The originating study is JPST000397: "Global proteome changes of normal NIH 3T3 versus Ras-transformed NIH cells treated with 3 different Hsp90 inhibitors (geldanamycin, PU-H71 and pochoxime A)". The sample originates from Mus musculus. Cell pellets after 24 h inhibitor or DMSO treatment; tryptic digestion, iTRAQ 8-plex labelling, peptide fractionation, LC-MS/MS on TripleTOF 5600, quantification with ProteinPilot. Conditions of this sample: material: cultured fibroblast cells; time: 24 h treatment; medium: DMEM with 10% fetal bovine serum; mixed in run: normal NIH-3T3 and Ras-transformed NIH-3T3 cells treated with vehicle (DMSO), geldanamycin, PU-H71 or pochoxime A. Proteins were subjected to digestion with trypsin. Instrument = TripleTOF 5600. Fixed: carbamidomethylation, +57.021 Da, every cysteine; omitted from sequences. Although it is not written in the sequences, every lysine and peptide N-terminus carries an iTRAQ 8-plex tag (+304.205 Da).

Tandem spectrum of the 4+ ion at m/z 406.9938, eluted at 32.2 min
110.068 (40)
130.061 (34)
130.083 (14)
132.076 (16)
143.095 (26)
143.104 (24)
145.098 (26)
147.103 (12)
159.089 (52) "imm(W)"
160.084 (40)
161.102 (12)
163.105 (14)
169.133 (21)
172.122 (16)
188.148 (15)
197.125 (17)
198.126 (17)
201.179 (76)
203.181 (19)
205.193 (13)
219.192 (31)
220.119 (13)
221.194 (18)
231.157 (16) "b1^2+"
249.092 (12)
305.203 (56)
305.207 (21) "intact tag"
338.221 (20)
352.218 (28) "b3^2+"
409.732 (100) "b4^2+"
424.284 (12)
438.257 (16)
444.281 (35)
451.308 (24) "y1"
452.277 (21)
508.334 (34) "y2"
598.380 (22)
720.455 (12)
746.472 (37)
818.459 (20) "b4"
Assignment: RLEDWLGK - 0.98
Molecular formula: C60[13C]14H121N19[15N]2O19 | Theoretical neutral mass: 1623.9558 Da | Intensity explained: 28% | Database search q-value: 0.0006 | Protein's organism: Mus musculus | Observed mass: 1623.946 Da